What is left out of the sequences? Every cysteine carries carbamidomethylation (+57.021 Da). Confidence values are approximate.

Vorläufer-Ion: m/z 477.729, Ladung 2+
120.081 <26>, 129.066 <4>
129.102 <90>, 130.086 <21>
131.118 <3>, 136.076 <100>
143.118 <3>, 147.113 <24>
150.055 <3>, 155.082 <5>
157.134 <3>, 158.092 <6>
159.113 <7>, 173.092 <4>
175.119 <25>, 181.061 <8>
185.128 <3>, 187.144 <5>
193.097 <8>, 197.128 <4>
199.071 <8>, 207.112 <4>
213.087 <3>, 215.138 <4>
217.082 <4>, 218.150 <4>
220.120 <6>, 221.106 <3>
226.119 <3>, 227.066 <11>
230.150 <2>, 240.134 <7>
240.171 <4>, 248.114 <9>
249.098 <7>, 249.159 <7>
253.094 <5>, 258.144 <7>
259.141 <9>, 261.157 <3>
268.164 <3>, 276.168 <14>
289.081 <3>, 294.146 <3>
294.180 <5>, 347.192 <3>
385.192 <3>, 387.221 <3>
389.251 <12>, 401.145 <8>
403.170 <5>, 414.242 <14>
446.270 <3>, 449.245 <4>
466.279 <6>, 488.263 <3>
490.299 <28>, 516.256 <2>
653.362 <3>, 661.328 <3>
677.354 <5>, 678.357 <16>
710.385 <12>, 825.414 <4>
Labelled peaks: imm Y (136.076), y(4) (490.299), y(1) (175.119), y(2) (276.168), y(3) (389.251), y(6) (710.385), b(2)-18 (227.066), y(2)-17 (259.141), y(1)-17 (158.092), a(2) (217.082), y(7) (825.414), y(5) (653.362)
Assignment: EDGYTITR - almost certain, 99%
PTMs: none | Elemental formula: C40H63N11O16 | Calculated mass: 953.4454 Da | Intensity explained: 36% | Protein's organism: Treponema denticola | Precursor neutral mass: 953.443 Da

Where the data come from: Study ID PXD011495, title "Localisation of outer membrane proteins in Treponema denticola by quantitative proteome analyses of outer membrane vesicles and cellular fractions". The sample was sourced from Treponema denticola ATCC 35405. Conditions of this sample: strain: ATCC 35405. Protein cleavage by trypsin. Instrument = Q Exactive.